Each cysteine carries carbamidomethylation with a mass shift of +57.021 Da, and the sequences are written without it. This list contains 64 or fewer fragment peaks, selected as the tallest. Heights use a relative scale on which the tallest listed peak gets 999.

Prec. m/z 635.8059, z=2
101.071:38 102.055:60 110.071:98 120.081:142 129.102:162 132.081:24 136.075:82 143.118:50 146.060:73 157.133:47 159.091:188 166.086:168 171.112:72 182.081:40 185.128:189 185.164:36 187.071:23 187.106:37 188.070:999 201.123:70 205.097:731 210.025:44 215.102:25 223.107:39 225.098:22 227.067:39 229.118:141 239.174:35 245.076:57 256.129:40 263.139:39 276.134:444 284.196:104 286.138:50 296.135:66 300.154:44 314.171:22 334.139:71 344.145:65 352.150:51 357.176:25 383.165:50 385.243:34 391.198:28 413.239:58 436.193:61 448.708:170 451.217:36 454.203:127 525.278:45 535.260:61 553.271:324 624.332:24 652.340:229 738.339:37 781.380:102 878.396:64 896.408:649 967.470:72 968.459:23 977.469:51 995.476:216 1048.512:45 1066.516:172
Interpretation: TGHSAVVEDVAW (confidence 0.99)
Error: -1.4 ppm
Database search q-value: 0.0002
From protein: Histone-binding protein RBBP7 (RBBP7, Q16576)
Residues: 223-234
Taxon: Homo sapiens
Measured neutral mass: 1269.597 Da
Order taken from the database: T1-H3
Fragment matches:
205.097: y1
276.134: y2
296.135: b3
383.165: b4
454.203: b5
553.271: b6
652.340: b7
781.380: b8
391.198: b8 2+
896.408: b9
448.708: b9 2+
995.476: b10
1066.516: b11
436.193: b5-H2O
535.260: b6-H2O
878.396: b9-H2O
977.469: b10-H2O
1048.512: b11-H2O
525.278: a6
143.118: internal AV-CO
171.112: internal AV
187.106: internal DV-CO
201.123: internal VE-CO
215.102: internal DV
225.098: internal HS
227.067: internal ED-H2O
229.118: internal VE
245.076: internal ED
286.138: internal DVA
344.145: internal VED
102.055: imm(E)
110.071: imm(H)
159.091: imm(W)

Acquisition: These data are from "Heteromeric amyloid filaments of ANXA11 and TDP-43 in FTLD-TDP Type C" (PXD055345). The origin of the sample is Homo sapiens. The sample: material: prefrontal cortex, sarkosyl-insoluble filament extract; clinical group: FTLD-TDP type C; extract: sarkosyl-insoluble, chymotrypsin digest; fraction: 1. enzyme=chymotrypsin. Mass spectrometer Q Exactive Plus, fragmentation HCD.